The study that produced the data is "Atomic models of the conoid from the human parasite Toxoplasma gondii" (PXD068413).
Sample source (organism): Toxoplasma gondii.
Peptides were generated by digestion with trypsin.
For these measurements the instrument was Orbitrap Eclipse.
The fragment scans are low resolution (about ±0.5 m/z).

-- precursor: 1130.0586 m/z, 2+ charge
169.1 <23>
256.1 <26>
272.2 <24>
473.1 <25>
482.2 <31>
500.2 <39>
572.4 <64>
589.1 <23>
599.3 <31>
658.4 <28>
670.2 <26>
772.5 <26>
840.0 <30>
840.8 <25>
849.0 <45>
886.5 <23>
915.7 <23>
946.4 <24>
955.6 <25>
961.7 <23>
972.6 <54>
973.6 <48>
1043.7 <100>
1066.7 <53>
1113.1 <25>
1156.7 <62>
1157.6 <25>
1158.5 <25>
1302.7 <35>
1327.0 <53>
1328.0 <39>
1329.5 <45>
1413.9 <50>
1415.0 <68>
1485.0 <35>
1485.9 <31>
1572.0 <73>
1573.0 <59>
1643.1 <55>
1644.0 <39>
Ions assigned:
169.1 → b2-H2O
256.1 → b3-H2O
272.2 → y2
500.2 → b5-H2O
572.4 → y6
599.3 → b6-H2O
670.2 → b7-H2O
772.5 → y8
955.6 → y10-NH3
972.6 → y10
1043.7 → y11
1156.7 → y12
1157.6 → y12 M+1
1327.0 → y14
1328.0 → y14 M+1
1413.9 → y15
1485.0 → y16
1485.9 → y16 M+1
1572.0 → y17
1573.0 → y17 M+1
1643.1 → y18
1644.0 → y18 M+1
Putative peptide: EGSEDVASASGLLASLAEGAATPR (90%)
Modified residues: none; Molecular formula: C93H155N27O38; Error: +0.0 ppm; Explained intensity: 61%; Backbone bonds with an ion: 11 of 23; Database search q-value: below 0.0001; Protein match: Transducin beta-like protein TBL1 (TBL1, A0A125YX34); Protein positions: 98-121; Neutral mass: 2258.103 Da